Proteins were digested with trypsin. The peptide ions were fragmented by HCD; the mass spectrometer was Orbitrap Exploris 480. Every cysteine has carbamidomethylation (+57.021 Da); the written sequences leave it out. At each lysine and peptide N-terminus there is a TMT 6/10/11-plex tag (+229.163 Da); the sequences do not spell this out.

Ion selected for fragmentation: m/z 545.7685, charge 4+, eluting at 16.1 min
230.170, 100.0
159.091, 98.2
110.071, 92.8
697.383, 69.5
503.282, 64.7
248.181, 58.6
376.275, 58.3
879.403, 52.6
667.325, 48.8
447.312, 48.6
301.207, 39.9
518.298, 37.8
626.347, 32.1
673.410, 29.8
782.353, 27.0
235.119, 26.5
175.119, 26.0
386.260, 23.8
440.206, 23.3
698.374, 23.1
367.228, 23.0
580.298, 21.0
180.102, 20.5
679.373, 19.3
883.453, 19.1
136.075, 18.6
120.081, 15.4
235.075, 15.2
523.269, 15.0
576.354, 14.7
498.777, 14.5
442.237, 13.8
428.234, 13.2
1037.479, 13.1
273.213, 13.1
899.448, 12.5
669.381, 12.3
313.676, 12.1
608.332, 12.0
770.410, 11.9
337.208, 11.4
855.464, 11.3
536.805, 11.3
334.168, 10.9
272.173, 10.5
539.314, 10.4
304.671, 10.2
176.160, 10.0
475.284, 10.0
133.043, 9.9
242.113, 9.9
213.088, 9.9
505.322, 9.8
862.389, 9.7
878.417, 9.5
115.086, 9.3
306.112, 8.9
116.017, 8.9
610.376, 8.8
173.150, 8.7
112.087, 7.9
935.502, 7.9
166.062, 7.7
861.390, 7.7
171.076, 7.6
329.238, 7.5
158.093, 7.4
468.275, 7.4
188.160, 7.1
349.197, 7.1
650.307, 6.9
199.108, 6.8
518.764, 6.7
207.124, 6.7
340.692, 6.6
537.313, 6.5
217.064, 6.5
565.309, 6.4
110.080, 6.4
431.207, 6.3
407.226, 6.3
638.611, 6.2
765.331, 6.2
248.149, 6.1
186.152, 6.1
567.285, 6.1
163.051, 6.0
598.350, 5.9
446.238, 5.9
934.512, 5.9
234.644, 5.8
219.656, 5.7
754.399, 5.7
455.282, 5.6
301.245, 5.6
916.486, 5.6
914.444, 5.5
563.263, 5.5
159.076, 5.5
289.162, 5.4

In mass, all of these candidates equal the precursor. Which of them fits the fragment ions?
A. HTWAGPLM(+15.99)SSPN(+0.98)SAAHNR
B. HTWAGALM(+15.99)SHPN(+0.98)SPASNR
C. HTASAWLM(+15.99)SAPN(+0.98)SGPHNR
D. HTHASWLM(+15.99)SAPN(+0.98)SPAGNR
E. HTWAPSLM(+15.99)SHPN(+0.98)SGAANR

The answer is HTASAWLM(+15.99)SAPN(+0.98)SGPHNR, option C. Matches among the b and y ions: 5 for A, 5 for B, 21 for C, 5 for D and 5 for E.

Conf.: 0.99
Explained peaks: 230.170 -> intact tag, 159.091 -> imm(W), 110.071 -> imm(H), 697.383 -> b5, 879.403 -> y8, 667.325 -> y6, 626.347 -> b4, 782.353 -> y7, 235.119 -> int. PH, 175.119 -> y1, 440.206 -> y8++, 367.228 -> b1, 580.298 -> y5, 679.373 -> b5-H2O, 883.453 -> b6, 235.075 -> int. M(+15.99)S, 523.269 -> y4, 498.777 -> b7++, 442.237 -> b6++, 1037.479 -> y10, 313.676 -> b4++, 608.332 -> b4-H2O, 855.464 -> a6, 334.168 -> y6++, 539.314 -> b3, 304.671 -> b4-H2O++, 242.113 -> int. SGP, 213.088 -> int. PN(+0.98), 862.389 -> y8-NH3, 306.112 -> int. M(+15.99)SA, 112.087 -> imm(R-NH3), 861.390 -> y8-H2O, 158.093 -> y1-NH3, 468.275 -> b2, 349.197 -> b5++, 650.307 -> y6-NH3, 207.124 -> int. PH-CO, 217.064 -> int. M(+15.99)S-H2O, 431.207 -> y8-H2O++, 765.331 -> y7-NH3, 598.350 -> a4, 234.644 -> b2++, 563.263 -> y5-NH3, 159.076 -> int. AS, 289.162 -> y2